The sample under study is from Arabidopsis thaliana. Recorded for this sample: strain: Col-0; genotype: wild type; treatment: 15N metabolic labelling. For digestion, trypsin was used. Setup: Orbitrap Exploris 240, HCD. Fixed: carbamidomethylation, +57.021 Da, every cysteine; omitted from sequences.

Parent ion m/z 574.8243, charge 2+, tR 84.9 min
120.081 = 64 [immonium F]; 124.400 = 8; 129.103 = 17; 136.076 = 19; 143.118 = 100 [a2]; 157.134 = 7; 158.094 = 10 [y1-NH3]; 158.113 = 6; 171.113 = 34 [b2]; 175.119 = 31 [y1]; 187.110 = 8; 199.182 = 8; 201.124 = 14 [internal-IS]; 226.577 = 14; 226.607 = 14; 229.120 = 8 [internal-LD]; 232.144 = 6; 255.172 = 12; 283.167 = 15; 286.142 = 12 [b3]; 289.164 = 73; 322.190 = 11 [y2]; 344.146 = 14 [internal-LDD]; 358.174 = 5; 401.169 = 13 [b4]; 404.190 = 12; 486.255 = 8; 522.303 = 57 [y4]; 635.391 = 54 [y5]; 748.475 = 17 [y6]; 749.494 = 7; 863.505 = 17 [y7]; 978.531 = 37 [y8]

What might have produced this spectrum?
GLDDLISLFR (almost certain)

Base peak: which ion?
m/z: 143.118 | Ion: a2 | Description: the first 2 residues (GL), charge 1+, minus CO